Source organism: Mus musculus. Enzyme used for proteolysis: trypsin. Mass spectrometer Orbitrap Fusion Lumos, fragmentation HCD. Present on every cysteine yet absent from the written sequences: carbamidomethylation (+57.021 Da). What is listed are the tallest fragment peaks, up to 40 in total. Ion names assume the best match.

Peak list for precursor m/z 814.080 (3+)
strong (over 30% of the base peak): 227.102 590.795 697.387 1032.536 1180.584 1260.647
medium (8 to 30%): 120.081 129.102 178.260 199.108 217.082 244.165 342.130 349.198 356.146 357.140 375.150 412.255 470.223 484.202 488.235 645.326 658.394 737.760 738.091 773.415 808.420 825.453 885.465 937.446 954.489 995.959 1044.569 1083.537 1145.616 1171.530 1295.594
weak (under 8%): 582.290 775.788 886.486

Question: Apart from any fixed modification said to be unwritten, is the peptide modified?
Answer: Modifications to report: none.

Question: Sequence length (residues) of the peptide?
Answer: Its length is 23 residues.

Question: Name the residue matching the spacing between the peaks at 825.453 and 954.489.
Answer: It works out to 129.036, which fits glutamate (E) (residue mass 129.043).

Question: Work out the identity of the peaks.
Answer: 697.387 [y7] | 1260.647 [b12] | 1180.584 [y11] | 590.795 [y11^2] | 1032.536 [b10] | 227.102 [int PE] | 954.489 [y9] | 412.255 [y4] | 244.165 [y2] | 484.202 [int PEEQ] | 885.465 [b9] | 129.102 [y1-H2O] | 825.453 [y8] | 356.146 [int PEE] | 1145.616 [b11] | 645.326 [int PTAFLD] | 470.223 [b5-H2O] | 199.108 [int PT] | 1083.537 [y10] | 217.082 [b2] | 120.081 [immonium F] | 357.140 [b4-H2O] | 349.198 [y7^2] | 488.235 [b5] | 342.130 [int DPE] | 375.150 [b4]

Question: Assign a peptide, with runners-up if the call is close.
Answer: TDGTLKPTAFLDPEEQPSTPAPK
Probability correct: 0.99

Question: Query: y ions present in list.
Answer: y2, y4, y7, y8, y9, y10 and y11.

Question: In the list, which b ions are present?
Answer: b2, b4, b5, b9, b10, b11 and b12.